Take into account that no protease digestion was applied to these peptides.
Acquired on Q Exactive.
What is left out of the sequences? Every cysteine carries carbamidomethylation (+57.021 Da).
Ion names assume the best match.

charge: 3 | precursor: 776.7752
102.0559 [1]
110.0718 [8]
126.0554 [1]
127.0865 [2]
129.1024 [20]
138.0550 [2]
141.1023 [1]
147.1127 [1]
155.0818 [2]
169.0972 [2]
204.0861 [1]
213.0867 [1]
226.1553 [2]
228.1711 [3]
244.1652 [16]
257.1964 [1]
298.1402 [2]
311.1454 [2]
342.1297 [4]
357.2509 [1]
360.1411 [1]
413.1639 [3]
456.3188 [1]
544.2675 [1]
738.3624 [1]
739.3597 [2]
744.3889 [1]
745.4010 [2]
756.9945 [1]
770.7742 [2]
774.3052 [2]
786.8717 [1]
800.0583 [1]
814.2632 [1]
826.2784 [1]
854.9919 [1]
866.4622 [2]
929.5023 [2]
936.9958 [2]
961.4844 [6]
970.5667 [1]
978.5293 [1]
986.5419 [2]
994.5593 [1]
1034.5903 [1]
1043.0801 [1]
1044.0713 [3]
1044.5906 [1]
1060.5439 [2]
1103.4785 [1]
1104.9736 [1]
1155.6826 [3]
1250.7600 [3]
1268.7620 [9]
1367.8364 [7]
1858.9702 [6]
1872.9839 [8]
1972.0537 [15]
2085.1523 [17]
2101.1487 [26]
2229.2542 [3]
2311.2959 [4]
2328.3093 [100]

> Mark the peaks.
102.0559  imm E
129.1024  y1-H2O
147.1127  y1
226.1553  y2-H2O
228.1711  b2
244.1652  y2
257.1964  int KK
357.2509  y3
456.3188  y4
745.4010  y7
770.7742  precursor-H2O^3
936.9958  b17^2
961.4844  y9
970.5667  b8
978.5293  y18-NH3^2
986.5419  b18^2
1043.0801  b19^2
1060.5439  y10
1155.6826  b10
1250.7600  b11-H2O
1268.7620  b11
1367.8364  b12
1872.9839  b17
1972.0537  b18
2085.1523  b19
2101.1487  y19
2229.2542  y20
2328.3093  precursor

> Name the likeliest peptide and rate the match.
VKKIETRDGKLVSESSDVLPK 99%